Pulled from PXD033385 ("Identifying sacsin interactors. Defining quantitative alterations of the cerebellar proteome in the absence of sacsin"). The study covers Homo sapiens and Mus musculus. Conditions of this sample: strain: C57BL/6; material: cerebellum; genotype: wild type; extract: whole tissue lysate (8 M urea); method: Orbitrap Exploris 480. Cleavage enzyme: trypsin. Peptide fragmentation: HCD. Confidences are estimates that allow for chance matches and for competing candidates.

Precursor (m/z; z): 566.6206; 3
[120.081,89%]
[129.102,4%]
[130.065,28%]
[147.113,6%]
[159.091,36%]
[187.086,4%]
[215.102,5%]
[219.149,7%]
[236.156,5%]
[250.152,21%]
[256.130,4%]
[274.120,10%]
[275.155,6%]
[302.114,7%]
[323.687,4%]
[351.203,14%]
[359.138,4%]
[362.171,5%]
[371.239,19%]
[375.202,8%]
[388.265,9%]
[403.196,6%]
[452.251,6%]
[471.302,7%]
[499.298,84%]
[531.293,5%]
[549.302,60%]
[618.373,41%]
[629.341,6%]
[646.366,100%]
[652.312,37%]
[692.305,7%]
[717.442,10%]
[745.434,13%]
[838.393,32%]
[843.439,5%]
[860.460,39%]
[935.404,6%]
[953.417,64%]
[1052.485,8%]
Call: RTIQFVDWCPTGFK (confidence 99%)
PTMs: none
Formula: C79H116N20O20S
Precursor mass error: +0.2 ppm
Annotated peaks:
b5 646.366
Imm-F 120.081
b4 499.298
y8 953.417
y5 549.302
a5 618.373
b7 860.460
y6 652.312
Imm-W 159.091
y7 838.393
b4++ 250.152
b3 371.239
y3 351.203
b6 745.434
a6 717.442
int(DW-CO) 274.120
y9 1052.485
int(QFV) 375.202
a4 471.302
int(DW) 302.114
y1 147.113
int(PTGF) 403.196
y4 452.251
y8-H2O 935.404
b5-NH3 629.341
y5++ 275.155
y5-H2O 531.293
int(FVD) 362.171
int(VD) 215.102
b7-NH3 843.439
y1-H2O 129.102
int(PTG) 256.130
b5++ 323.687
int(CPTG) 359.138